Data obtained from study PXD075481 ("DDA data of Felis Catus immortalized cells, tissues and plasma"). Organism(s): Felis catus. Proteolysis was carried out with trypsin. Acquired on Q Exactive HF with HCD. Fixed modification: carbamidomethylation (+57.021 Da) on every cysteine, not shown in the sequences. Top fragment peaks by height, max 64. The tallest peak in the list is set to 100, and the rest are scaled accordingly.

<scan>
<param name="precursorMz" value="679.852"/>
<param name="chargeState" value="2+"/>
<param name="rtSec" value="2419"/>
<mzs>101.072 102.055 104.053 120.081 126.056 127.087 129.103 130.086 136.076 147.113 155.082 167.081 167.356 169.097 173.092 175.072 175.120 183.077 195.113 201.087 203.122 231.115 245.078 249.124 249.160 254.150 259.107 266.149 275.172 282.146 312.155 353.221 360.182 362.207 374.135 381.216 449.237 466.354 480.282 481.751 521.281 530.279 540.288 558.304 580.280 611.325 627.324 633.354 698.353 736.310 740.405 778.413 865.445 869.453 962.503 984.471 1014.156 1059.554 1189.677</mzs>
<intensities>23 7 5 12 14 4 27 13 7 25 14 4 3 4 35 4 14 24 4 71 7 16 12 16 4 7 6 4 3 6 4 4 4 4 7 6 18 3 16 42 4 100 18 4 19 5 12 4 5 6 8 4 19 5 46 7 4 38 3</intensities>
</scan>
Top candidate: EAVPPSVVMSSQK
Confidence: 99%
Modifications: none | Molecular formula: C58H99N15O20S | Precursor neutral mass: 1357.689 Da | Residues whose order the peaks leave open: E1-A2
Labelled peaks: 101.072 (imm(Q)); 102.055 (a1); 104.053 (imm(M)); 129.103 (y1-H2O); 130.086 (y1-NH3); 147.113 (y1); 173.092 (a2); 175.072 (internal SS); 183.077 (b2-H2O); 195.113 (internal PP); 201.087 (b2); 203.122 (internal VM-CO); 231.115 (internal VM); 275.172 (y2); 282.146 (b3-H2O); 362.207 (y3); 381.216 (internal VPPS); 449.237 (y4); 480.282 (internal PPSVV); 481.751 (y9++); 530.279 (y10++); 580.280 (y5); 611.325 (internal PPSVVM); 778.413 (y7); 865.445 (y8); 962.503 (y9); 1059.554 (y10)